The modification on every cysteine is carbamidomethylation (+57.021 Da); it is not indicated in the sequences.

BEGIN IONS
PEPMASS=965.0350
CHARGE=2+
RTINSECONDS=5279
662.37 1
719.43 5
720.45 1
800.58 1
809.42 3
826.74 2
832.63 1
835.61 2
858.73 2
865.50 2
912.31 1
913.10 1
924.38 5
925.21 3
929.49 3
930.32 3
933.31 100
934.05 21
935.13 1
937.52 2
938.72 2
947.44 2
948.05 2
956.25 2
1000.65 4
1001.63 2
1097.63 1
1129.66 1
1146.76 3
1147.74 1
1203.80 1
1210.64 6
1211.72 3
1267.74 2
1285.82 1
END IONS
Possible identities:
1. NVM[+15.9949]VALREPALGPTFGIK - 0.90
Modifications: oxidation on M3; Precursor error: +0.0 ppm; Protein: Formate--tetrahydrofolate ligase (fhs, A6QHR5); Observed mass: 1928.055 Da
Assigned peaks: b11 (1210.64), y7 (719.43), y10 (1000.65), b11 13C (1211.72), b8 (929.49), prec-H2O++ (956.25), y10 13C (1001.63), y16++ (858.73), b10 (1097.63), y6 (662.37), y7 13C (720.45)

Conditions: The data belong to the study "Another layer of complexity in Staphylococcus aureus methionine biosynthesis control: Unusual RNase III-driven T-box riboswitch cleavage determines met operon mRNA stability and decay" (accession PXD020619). Taxon: Staphylococcus aureus subsp. aureus str. Newman. Recorded for this sample: strain: Newman; material: cells; medium: chemically defined medium without methionine; treatment: methionine addition after methionine deprivation; dose: 10 mM methionine; time: 60 min after methionine addition; method: Orbitrap Elite, label-free. Proteins were cut into peptides with trypsin. Peptides were fragmented with CID. Fragments were measured at unit resolution, so match them within 0.5 m/z.